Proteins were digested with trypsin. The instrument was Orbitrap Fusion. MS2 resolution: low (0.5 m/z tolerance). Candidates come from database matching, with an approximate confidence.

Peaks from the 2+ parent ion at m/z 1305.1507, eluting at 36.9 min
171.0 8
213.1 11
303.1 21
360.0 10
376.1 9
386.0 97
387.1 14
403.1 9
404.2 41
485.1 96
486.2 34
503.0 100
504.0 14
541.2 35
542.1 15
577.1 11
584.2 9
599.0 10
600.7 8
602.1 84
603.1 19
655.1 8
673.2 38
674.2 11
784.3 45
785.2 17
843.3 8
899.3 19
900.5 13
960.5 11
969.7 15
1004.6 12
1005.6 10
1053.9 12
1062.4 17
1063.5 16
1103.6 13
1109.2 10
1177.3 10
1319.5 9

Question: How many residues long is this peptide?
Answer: Its length is 23 residues.

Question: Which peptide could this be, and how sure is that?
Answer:
1) (+42.01)-METVVAFNNELSGLYDSRPPISK (0.99)

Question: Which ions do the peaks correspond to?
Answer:
| m/z | ion |
|---|---|
| 541.2 | y5 |
| 784.3 | y7 |
| 899.3 | y8 |
| 1062.4 | y9 |
| 1319.5 | y12 |
| 1004.6 | y18^2 |
| 1053.9 | y19^2 |
| 1103.6 | y20^2 |
| 303.1 | b2 |
| 404.2 | b3 |
| 503.0 | b4 |
| 602.1 | b5 |
| 673.2 | b6 |
| 1177.3 | b10 |
| 386.0 | b3-H2O |
| 485.1 | b4-H2O |
| 584.2 | b5-H2O |
| 655.1 | b6-H2O |
| 376.1 | a3 |
| 387.1 | b3-H2O 13C |
| 486.2 | b4-H2O 13C |
| 504.0 | b4 13C |
| 542.1 | y5 13C |
| 603.1 | b5 13C |
| 674.2 | b6 13C |
| 785.2 | y7 13C |
| 900.5 | y8 13C |

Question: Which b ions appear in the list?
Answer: b2, b3, b4, b5, b6 and b10.